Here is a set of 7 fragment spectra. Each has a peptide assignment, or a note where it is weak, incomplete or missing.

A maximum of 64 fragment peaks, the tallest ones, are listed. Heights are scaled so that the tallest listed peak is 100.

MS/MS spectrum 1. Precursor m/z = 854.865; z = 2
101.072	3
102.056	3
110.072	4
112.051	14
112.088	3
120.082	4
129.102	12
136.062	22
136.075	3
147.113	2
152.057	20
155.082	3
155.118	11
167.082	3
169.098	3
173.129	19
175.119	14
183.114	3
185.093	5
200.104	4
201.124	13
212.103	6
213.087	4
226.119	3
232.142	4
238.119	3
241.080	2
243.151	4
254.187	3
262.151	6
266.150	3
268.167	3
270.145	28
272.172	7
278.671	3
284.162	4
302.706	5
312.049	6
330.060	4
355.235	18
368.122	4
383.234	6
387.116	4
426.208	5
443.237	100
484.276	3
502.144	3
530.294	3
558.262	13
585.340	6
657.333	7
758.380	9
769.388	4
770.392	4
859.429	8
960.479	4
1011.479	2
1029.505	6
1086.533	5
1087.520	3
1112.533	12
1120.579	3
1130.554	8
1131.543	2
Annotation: 175.12: y1; 232.14: y2; 443.24: y4; 558.26: y5; 657.33: y6; 758.38: y7; 859.43: y8; 960.48: y9; 201.12: b2; 368.12: b3; 426.21: y4-NH3; 1029.51: y10-H3PO4; 1130.55: y11-H3PO4; 183.11: b2-H2O; 270.15: b3-H3PO4; 383.23: b4-H3PO4; 484.28: b5-H3PO4; 173.13: a2; 185.09: int DP-CO; 212.10: int PN; 213.09: int DP; 112.09: imm R-NH3
Candidate sequences:
- TVS[Phospho]ITS[Phospho]TTTVDPNGR, fairly confident

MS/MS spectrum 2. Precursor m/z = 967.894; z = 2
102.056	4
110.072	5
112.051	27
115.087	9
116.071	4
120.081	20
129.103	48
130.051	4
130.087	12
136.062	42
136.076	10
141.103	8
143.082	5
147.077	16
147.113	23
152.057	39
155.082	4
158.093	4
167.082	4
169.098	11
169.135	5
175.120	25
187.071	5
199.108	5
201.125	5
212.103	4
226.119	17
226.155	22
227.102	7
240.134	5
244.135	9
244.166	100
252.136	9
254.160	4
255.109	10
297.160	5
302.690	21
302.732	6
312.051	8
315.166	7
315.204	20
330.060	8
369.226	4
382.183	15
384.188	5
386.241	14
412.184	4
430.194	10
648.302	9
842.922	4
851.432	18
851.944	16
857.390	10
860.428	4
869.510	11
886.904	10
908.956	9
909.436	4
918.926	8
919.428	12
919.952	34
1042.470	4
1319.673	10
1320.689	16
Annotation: 147.11: y1; 244.17: y2; 315.20: y3; 386.24: y4; 315.17: b3; 430.19: b4; 648.30: b6; 129.10: y1-H2O; 130.09: y1-NH3; 226.16: y2-H2O; 1042.47: y10-H3PO4; 226.12: b2-H2O; 227.10: b2-NH3; 297.16: b3-H2O; 412.18: b4-H2O; 240.13: int AAP; 102.06: imm E; 120.08: imm F
Candidate sequences:
- KDADAFM[Oxidation]ES[Phospho]DDEVAAPK, confident

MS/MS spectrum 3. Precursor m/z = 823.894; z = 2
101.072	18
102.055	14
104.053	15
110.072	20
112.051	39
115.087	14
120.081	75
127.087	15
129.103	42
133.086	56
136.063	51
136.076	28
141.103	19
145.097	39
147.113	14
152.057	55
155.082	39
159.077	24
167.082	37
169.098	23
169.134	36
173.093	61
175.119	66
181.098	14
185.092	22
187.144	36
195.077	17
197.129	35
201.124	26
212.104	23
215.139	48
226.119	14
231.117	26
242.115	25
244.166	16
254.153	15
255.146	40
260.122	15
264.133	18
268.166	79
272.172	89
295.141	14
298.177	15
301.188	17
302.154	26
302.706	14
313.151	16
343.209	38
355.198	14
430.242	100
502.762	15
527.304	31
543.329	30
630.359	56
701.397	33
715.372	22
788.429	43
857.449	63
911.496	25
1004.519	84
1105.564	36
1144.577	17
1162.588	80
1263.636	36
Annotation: 175.12: y1; 272.17: y2; 343.21: y3; 430.24: y4; 543.33: y5; 630.36: y6; 701.40: y7; 788.43: y8; 173.09: b2; 255.15: y2-NH3; 857.45: y9-H3PO4; 1004.52: y10-H3PO4; 502.76: y10-H3PO4++; 1105.56: y11-H3PO4; 1162.59: y12-H3PO4; 1263.64: y13-H3PO4; 155.08: b2-H2O; 268.17: b3-H2O; 145.10: a2; 141.10: int AP-CO; 159.08: int TG; 169.10: int AP; 187.14: int TL-CO; 197.13: int TL-H2O; 201.12: int SI; 215.14: int TL; 120.08: imm F
Candidate sequences:
- ATLTGTFS[Phospho]SASISAPR, confident

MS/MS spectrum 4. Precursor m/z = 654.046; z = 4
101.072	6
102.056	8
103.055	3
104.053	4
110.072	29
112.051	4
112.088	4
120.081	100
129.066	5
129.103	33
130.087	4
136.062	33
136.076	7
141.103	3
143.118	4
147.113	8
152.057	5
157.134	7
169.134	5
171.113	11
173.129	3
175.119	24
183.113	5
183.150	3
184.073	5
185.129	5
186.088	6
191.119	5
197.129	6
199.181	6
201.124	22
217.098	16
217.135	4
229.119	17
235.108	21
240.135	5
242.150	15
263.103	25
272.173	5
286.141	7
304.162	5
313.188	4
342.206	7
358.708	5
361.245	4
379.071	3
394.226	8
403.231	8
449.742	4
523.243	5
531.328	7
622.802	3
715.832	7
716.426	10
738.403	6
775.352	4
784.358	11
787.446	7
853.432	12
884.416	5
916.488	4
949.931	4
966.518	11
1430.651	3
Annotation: 175.12: y1; 304.16: y2; 403.23: y3; 531.33: y4; 358.71: y6++; 787.45: y7; 394.23: y7++; 916.49: y8; 784.36: y22+++; 263.10: b2; 449.74: y8-H2O++; 622.80: y12-H3PO4++; 1430.65: y14-H3PO4; 715.83: y14-H3PO4++; 884.42: y17-H3PO4++; 949.93: y18-H3PO4++; 235.11: a2; 129.07: int GA; 143.12: int LG-CO; 157.13: int AL-CO; 171.11: int LG; 173.13: int SL-CO; 183.11: int SL-H2O; 185.13: int AL; 186.09: int GQ; 201.12: int SL; 229.12: int DL; 242.15: int LGA; 286.14: int DLG; 101.07: imm Q; 102.06: imm E; 104.05: imm M; 110.07: imm H; 112.09: imm R-NH3; 120.08: imm F
Candidate sequences:
- FDLGALMSLHGES[Phospho]GSDEAGQKVER, tentative
- FDLGALMSLHGESGS[Phospho]DEAGQKVER, tentative

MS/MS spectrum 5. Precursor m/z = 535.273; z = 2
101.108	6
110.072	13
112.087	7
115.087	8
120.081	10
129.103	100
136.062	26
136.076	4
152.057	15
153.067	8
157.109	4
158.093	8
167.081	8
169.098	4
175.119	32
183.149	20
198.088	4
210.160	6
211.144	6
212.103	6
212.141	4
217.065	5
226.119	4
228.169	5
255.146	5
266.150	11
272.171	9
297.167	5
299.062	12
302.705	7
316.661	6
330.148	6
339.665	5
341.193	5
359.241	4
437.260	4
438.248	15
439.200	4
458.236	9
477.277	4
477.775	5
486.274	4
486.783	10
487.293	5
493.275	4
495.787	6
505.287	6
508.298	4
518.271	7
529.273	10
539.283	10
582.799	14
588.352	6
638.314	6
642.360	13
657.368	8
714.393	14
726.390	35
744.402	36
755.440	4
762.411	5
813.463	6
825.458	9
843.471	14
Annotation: 175.12: y1; 359.24: y3; 487.29: y4; 588.35: y5; 228.17: b2; 157.11: y1-H2O; 158.09: y1-NH3; 657.37: y6-H3PO4; 744.40: y7-H3PO4; 843.47: y8-H3PO4; 210.16: b2-H2O; 211.14: b2-NH3; 101.11: a1; 112.09: imm R-NH3
Candidate sequences:
- KVSS[Phospho]TQALR, leaning
- KVS[Phospho]STQALR, doubtful

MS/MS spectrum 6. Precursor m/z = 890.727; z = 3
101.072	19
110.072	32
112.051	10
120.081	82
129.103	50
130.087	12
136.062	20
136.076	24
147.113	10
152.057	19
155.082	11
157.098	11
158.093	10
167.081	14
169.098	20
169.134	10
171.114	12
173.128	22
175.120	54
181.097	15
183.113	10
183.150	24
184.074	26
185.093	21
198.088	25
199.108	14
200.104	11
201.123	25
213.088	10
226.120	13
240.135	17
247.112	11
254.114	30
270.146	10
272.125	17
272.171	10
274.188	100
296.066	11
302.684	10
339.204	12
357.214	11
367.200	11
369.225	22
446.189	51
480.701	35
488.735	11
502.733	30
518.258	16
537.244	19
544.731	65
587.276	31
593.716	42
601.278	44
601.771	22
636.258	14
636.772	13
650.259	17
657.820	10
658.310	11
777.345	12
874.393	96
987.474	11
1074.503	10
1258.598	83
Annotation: 175.12: y1; 274.19: y2; 518.26: y4; 777.35: y7; 874.39: y8; 987.47: y9; 1074.50: y10; 1258.60: y12; 296.07: b3; 593.72: b12++; 650.26: b13++; 158.09: y1-NH3; 198.09: b3-H3PO4; 544.73: b12-H3PO4++; 601.28: b13-H3PO4++; 657.82: b14-H3PO4++; 101.07: a2; 155.08: int PG; 157.10: int PS-CO; 167.08: int PS-H2O; 173.13: int SL-CO; 183.11: int SL-H2O; 185.09: int PS; 201.12: int SL; 254.11: int PSS-H2O; 272.13: int PSS; 110.07: imm H
Candidate sequences:
- AGS[Phospho]PGSHSSSHNLLPSSLPSGDEDVR, leaning

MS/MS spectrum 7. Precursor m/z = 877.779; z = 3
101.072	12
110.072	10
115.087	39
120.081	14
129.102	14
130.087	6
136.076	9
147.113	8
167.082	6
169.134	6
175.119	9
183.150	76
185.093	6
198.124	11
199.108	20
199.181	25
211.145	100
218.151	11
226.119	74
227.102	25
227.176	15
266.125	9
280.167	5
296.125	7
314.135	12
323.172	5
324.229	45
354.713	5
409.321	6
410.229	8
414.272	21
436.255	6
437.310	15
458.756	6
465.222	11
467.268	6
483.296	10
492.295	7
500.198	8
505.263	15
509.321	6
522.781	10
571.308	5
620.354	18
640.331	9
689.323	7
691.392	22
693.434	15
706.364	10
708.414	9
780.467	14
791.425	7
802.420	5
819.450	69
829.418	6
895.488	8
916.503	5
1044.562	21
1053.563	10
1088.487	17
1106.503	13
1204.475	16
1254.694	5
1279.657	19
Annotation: 147.11: y1; 218.15: y2; 414.27: y4; 689.32: y13++; 227.18: b2; 492.30: b4; 620.35: b5; 691.39: b6; 819.45: b7; 410.23: b7++; 916.50: b8; 458.76: b8++; 1044.56: b9; 522.78: b9++; 571.31: b10++; 1254.69: b11; 129.10: y1-H2O; 130.09: y1-NH3; 483.30: y5-H3PO4; 693.43: y7-H3PO4; 780.47: y8-H3PO4; 895.49: y9-H3PO4; 1053.56: y11-H3PO4; 1279.66: y13-H3PO4; 640.33: y13-H3PO4++; 802.42: b7-NH3; 199.18: a2; 296.13: int PES-H2O; 314.14: int PES; 323.17: int PQP; 436.26: int PQPL; 465.22: int QHQA; 500.20: int PESAD; 101.07: imm Q; 110.07: imm H
Candidate sequences:
- ILQHQAQPQPLPESADSPLS[Phospho]PVAK, fairly confident

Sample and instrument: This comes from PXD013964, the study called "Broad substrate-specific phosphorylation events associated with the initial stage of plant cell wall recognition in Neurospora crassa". Sample: Neurospora crassa. The peptides result from digestion with trypsin. MS used: Q Exactive.